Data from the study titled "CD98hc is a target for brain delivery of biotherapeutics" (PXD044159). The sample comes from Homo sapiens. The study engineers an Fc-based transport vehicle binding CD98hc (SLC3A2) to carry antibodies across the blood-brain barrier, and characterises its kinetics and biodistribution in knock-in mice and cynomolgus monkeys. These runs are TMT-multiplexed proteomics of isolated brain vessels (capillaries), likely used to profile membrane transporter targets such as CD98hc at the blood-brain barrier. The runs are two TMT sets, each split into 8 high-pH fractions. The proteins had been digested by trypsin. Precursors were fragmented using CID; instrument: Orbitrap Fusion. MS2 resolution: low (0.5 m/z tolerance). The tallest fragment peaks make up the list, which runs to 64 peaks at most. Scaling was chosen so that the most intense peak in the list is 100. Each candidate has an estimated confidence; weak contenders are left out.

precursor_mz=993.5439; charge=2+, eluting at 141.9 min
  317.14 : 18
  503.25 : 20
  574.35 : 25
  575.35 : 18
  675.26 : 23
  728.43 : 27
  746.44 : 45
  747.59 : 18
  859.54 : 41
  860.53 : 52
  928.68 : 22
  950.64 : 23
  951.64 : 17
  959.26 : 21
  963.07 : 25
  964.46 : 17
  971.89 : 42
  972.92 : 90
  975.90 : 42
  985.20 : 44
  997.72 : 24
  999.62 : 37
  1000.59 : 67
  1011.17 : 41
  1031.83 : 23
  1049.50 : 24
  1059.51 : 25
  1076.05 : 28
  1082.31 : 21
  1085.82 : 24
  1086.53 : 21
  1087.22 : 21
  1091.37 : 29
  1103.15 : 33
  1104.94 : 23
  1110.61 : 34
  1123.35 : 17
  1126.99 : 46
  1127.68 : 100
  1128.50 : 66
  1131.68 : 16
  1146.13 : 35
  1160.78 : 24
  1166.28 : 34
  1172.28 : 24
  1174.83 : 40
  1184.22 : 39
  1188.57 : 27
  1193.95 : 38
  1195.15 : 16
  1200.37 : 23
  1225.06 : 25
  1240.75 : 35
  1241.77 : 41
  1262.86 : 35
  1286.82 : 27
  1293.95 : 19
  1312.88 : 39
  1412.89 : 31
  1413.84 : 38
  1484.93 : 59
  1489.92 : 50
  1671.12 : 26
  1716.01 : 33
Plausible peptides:
1. (tmt)-SWATAIQAQVNTLTPR (very likely)
Calculated mass: 1985.0897 Da
Explained intensity: 24%
Cleavages seen: 8 of 15
Taxon: Homo sapiens
Measured neutral mass: 1985.073 Da
Explained peaks:
  317.14 b1
  503.25 b2
  574.35 b3
  675.26 b4
  728.43 b5-H2O
  746.44 b5
  747.59 b5 13C
  859.54 b6
  928.68 y8
  999.62 y9
  1127.68 y10
  1128.50 y10 13C
  1240.75 y11
  1412.89 y13